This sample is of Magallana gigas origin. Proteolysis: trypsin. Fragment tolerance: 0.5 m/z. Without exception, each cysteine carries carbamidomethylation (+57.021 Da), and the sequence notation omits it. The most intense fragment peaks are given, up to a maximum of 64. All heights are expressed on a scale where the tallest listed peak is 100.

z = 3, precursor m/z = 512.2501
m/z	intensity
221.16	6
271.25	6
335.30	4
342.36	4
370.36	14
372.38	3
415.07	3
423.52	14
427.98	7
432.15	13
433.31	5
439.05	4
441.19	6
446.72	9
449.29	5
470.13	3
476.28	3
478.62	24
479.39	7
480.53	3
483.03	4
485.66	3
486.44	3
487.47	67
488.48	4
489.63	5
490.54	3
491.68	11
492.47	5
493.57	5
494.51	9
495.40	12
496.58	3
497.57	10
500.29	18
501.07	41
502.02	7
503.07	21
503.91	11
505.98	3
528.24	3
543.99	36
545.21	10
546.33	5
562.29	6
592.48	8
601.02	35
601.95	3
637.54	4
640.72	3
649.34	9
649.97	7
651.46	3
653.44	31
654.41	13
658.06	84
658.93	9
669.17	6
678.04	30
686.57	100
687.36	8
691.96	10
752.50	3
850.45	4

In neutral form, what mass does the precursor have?
Result 1533.728 Da; calc: (m/z − 1.00728) × 3.

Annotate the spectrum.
{"b2": 221.16, "y7^2": 423.52, "b4-NH3": 432.15, "b4-NH3 iso1": 433.31, "b4": 449.29, "y8^2": 487.47, "b9^2": 495.40, "y9^2": 543.99, "b5": 562.29, "y10^2": 601.02, "y11^2": 658.06, "y12^2": 686.57}

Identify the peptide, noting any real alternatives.
YGNNIQNNAENKR (firm)

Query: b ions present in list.
b2, b4, b5 and b9.

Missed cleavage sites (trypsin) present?
The sequence shows 1: after K12.

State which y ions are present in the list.
y7, y8, y9, y10, y11 and y12.